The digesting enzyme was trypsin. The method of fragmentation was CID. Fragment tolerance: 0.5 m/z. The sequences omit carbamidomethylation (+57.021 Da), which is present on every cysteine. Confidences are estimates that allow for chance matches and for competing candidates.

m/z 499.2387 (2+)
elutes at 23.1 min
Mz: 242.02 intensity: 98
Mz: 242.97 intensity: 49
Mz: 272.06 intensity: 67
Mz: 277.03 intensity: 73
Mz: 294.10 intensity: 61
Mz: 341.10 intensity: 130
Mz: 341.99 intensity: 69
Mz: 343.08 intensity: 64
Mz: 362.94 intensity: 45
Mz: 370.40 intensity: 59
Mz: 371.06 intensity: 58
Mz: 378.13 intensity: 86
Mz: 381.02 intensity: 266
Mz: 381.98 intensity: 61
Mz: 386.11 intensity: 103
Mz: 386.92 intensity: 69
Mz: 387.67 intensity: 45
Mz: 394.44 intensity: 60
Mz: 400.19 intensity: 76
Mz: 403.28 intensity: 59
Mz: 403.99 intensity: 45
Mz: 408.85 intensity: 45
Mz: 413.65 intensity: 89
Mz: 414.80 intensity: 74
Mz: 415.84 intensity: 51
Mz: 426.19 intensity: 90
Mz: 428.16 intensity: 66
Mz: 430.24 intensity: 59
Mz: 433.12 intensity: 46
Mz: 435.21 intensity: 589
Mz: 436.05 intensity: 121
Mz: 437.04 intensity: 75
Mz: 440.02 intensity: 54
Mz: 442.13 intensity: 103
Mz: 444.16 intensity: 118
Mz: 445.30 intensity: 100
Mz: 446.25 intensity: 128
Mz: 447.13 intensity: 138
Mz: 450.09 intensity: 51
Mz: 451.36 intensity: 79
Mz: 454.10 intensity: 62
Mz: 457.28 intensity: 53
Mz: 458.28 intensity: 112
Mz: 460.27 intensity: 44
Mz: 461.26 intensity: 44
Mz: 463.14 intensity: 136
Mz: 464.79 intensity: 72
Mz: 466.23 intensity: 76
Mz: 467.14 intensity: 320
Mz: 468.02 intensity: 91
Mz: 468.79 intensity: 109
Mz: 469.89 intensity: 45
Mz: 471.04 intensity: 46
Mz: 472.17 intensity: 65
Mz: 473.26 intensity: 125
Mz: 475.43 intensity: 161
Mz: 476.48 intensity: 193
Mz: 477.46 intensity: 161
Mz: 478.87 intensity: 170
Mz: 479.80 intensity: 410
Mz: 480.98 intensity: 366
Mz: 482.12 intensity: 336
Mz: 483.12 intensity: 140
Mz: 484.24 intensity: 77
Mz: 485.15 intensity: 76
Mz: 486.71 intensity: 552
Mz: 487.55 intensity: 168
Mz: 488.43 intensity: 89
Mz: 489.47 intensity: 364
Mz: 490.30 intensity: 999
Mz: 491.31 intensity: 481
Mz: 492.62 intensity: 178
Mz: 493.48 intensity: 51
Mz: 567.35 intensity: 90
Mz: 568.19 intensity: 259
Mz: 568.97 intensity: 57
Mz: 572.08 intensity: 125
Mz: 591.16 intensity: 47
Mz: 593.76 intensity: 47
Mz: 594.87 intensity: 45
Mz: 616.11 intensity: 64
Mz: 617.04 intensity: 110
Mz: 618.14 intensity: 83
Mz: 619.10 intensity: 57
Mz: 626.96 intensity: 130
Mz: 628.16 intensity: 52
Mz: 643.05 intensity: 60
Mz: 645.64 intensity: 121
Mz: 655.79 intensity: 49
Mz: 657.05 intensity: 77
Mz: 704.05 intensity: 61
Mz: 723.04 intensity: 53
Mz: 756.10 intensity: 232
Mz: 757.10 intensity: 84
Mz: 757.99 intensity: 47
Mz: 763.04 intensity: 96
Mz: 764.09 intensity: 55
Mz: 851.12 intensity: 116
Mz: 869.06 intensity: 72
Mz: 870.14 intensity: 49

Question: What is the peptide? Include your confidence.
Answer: GALEM(ox)VSM(ox)K
Confidence: 99%

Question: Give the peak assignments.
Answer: {"381.02": "y3", "479.80": "y4", "626.96": "y5", "756.10": "y6", "435.21": "y7 2+", "242.02": "b3", "371.06": "b4", "617.04": "b6", "704.05": "b7", "851.12": "b8", "362.94": "y3-H2O", "490.30": "parent-H2O 2+", "381.98": "y3 M+1", "628.16": "y5 M+1", "757.10": "y6 M+1"}

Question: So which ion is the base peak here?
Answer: The peak at m/z 490.30 is the ion parent-H2O 2+, which here means the whole peptide after loss of water.

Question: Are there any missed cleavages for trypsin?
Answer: Missed sites: 0.

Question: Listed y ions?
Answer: y3, y4, y5, y6 and y7.